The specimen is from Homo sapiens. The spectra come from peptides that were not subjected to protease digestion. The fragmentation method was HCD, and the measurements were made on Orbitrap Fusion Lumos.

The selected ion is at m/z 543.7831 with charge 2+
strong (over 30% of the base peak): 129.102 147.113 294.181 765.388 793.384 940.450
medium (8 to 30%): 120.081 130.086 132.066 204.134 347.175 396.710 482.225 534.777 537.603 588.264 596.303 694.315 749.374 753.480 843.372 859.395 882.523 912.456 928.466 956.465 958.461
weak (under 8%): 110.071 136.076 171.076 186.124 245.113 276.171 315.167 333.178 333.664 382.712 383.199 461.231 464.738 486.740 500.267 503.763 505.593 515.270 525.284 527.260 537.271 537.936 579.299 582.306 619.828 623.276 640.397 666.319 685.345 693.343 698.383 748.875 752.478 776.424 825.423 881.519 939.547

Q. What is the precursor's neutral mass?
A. By the relation M = (m/z − 1.00728) × 2, M is 1085.552 Da.

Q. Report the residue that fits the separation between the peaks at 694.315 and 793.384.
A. Difference 99.069, in line with valine (V) (residue mass 99.068).

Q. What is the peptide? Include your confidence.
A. {"SSYREAVFK": "confident, 99%"}

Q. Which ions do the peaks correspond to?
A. y1 147.113; y2 294.181; y8++ 500.267; b5 623.276; b6 694.315; b7 793.384; b8 940.450; y1-H2O 129.102; y1-NH3 130.086; y2-H2O 276.171; a6 666.319; a7 765.388; a8 912.456; p-H2O++ 534.777; F immonium 120.081; Y immonium 136.076

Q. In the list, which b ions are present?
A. b5, b6, b7 and b8.